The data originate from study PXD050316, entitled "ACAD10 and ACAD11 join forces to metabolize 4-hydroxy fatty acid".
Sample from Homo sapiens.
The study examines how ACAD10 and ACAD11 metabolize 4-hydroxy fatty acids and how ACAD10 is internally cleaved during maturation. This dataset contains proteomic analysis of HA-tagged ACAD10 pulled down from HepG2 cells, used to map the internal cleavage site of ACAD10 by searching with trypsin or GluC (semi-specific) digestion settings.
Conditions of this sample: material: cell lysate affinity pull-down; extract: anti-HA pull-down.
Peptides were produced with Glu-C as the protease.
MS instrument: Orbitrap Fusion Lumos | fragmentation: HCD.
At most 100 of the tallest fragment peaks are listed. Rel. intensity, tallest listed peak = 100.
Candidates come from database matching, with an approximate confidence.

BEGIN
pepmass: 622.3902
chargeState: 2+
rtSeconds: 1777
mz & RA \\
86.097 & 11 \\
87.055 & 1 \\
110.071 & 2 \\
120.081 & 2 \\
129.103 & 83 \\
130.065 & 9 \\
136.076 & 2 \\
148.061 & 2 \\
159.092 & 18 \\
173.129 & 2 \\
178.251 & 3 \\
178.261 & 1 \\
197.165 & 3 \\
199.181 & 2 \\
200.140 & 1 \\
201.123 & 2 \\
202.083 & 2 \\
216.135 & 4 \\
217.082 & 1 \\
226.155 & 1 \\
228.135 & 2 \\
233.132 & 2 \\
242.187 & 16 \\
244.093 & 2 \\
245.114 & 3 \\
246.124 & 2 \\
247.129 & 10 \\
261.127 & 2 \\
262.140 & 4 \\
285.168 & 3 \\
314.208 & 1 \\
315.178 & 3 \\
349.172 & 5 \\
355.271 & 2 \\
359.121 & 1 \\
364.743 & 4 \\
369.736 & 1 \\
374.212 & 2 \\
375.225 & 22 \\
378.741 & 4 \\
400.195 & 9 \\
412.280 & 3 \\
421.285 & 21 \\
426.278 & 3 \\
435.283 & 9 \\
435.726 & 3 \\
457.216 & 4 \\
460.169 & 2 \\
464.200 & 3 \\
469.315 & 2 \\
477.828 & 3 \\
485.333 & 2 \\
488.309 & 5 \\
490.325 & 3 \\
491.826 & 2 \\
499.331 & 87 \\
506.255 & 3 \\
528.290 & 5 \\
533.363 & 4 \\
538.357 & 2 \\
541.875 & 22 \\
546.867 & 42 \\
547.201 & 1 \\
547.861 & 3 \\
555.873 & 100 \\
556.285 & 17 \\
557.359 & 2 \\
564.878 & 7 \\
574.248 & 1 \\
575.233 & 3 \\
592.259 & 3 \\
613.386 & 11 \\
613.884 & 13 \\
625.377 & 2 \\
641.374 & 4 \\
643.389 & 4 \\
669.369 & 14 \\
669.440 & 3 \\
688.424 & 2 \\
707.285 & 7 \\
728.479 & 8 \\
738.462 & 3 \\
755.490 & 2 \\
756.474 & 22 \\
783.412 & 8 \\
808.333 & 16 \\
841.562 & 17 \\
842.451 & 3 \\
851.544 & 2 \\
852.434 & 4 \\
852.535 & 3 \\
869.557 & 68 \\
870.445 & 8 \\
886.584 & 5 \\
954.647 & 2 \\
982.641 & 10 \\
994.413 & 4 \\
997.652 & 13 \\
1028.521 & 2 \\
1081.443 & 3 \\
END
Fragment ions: 247.129 y2 +LD | 375.225 y3 +K | 488.309 y4 +L | 688.424 y6 +SI | 315.178 b3 +ASR | 643.389 b6 +LKS | 756.474 b7 +I | 378.741 b7^2+ | 869.557 b8 +L | 435.283 b8^2+ | 997.652 b9 +K | 499.331 b9^2+ | 555.873 b10^2+ +L | 625.377 b6-H2O | 738.462 b7-H2O | 369.736 b7-H2O^2+ | 851.544 b8-H2O | 852.535 b8-NH3 | 426.278 b8-H2O^2+ | 490.325 b9-H2O^2+ | 546.867 b10-H2O^2+ | 728.479 a7 | 841.562 a8 | 613.386 precursor-H2O^2+ | 613.884 precursor-NH3^2+ | 173.129 internal-SI-CO | 201.123 internal-SI | 216.135 internal-KS | 242.187 internal-LK | 314.208 internal-SIL | 355.271 internal-ILK | 86.097 L/I immonium
First choice: ASRLKSILKLD - very strong, 99%
Modifications: none
Elemental formula: C55H102N16O16
Share of listed intensity explained: 56%
Protein's organism: Homo sapiens